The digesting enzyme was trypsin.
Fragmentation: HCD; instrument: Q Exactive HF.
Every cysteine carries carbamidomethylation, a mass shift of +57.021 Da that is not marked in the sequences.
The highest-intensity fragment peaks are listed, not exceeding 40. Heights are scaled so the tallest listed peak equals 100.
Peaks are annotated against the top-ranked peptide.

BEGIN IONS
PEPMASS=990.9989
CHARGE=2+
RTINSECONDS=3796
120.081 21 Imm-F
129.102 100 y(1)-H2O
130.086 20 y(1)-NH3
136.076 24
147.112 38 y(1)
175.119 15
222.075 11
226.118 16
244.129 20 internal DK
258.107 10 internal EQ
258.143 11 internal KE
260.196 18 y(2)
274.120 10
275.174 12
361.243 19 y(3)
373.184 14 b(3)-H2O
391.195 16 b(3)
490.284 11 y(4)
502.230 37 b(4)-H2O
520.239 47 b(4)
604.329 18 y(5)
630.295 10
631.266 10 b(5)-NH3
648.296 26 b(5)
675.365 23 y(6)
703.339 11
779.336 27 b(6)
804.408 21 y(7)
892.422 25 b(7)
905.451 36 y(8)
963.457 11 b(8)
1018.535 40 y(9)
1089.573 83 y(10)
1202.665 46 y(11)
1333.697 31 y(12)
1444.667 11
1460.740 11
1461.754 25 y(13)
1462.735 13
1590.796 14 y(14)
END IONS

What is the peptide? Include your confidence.
1) FDKEQMIALTEANETLK | firm

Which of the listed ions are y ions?
y1, y2, y3, y4, y5, y6, y7, y8, y9, y10, y11, y12, y13 and y14.

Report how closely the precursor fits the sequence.
m/z (calc) = 991.0010; error = -2.1 ppm.